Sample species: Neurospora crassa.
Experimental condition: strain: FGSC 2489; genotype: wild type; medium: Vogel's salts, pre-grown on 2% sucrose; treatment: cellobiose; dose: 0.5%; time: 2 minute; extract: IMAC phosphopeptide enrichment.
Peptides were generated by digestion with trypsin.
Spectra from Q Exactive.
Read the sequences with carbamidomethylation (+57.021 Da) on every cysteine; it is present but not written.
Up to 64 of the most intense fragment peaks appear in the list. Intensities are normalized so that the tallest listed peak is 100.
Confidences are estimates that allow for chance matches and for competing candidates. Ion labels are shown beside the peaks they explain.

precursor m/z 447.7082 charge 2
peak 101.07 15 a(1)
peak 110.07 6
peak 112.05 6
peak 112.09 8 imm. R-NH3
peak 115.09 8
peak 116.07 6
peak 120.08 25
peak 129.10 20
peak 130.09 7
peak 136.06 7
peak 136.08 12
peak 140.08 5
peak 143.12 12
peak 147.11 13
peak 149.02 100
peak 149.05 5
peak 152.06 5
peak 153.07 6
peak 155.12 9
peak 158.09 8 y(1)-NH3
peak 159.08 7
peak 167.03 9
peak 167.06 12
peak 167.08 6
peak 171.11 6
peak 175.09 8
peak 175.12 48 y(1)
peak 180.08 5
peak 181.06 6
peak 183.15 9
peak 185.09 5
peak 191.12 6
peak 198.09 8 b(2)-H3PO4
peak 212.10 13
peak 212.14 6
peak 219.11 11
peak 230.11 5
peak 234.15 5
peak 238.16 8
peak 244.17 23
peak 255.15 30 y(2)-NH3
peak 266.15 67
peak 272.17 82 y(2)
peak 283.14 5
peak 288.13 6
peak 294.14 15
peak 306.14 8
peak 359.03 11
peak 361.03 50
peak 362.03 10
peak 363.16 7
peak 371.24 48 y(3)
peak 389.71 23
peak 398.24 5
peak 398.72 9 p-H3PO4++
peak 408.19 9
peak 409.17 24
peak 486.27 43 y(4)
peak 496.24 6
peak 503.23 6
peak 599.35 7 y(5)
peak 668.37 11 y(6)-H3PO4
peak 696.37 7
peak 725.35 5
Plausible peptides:
  QS[+79.9663]LDVPR (99%)
Monoisotopic mass: 893.4008 Da
Explained intensity: 32%
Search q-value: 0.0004
Measured neutral mass: 893.402 Da
Residues the ladder does not order: Q1-S2